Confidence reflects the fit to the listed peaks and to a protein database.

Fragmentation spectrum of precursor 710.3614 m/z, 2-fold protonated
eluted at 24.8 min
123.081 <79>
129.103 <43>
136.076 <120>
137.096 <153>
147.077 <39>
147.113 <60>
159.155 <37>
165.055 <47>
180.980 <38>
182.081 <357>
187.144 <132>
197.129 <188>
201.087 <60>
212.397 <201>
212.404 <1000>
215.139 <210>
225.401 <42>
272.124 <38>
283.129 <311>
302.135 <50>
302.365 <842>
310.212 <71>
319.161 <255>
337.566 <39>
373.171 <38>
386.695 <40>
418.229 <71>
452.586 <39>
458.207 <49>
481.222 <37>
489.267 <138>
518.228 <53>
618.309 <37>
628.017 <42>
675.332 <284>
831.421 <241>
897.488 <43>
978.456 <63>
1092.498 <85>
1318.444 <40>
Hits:
1) ITLNM[+15.9949]GVGEAVGDK (99%)
PTMs: oxidation on M5
Calculated mass: 1418.7075 Da
Error: +0.5 ppm
Cleavages seen: 10 of 13
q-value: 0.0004
Fragment matches: 675.332 -> y7 | 319.161 -> y3 | 831.421 -> y9 | 215.139 -> b2 | 197.129 -> b2-H2O | 489.267 -> y5 | 187.144 -> a2 | 1092.498 -> y11 | 310.212 -> b3-H2O | 418.229 -> y4 | 978.456 -> y10 | 147.113 -> y1 | 302.135 -> y3-NH3 | 129.103 -> y1-H2O | 272.124 -> int VGD | 481.222 -> y10-NH3^2+ | 618.309 -> y6

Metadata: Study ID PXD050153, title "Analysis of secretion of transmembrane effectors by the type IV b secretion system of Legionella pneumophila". Species: Legionella pneumophila. Digestion enzyme: trypsin. Acquired on Q Exactive with HCD.